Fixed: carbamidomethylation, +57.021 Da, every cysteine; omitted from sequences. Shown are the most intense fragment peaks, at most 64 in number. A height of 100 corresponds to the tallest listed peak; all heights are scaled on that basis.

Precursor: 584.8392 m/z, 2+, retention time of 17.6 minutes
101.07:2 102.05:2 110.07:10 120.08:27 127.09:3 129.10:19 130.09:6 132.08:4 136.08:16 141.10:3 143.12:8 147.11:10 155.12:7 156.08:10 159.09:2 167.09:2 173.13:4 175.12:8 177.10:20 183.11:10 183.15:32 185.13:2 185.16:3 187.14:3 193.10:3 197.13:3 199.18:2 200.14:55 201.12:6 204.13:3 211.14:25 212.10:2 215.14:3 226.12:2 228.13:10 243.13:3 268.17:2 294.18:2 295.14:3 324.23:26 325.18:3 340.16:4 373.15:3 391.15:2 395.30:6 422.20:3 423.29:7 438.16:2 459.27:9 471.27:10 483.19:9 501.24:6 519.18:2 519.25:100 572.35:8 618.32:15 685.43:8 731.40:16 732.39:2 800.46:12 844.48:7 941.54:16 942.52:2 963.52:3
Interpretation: NLPLLVPGW(+31.99)K
ID confidence: probable
Calculated monoisotopic mass: 1167.6652 Da; Mass error: -1.2 ppm; Bonds covered: 7 of 9; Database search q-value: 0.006; Protein: Isocitrate dehydrogenase [NADP], mitochondrial (idhM, Q75JR2); Organism: Dictyostelium discoideum; Measured neutral mass: 1167.664 Da
Peak identities: 147.11 is y1 +K; 422.20 is y3 +GW(+31.99); 519.25 is y4 +P; 618.32 is y5 +V; 731.40 is y6 +L; 844.48 is y7 +L; 941.54 is y8 +P; 471.27 is y8(2+); 228.13 is b2 +NL; 325.18 is b3 +P; 129.10 is y1-H2O; 130.09 is y1-NH3; 501.24 is y4-H2O; 200.14 is a2; 183.15 is int LP-CO; 197.13 is int VP; 211.14 is int LP; 324.23 is int LPL; 373.15 is int PGW(+31.99); 423.29 is int PLLV; 159.09 is imm. W

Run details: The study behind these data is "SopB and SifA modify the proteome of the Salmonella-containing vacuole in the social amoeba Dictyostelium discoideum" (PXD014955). Species in the dataset: Dictyostelium discoideum and Salmonella enterica subsp. enterica serovar Typhimurium str. 14028S. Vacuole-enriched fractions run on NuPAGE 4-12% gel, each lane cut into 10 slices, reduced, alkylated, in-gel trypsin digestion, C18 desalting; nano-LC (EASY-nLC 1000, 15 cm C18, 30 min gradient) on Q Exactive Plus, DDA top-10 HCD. Conditions of this sample: fraction: gel slice 6. The enzyme used for digestion was trypsin. How were the ions fragmented? By HCD.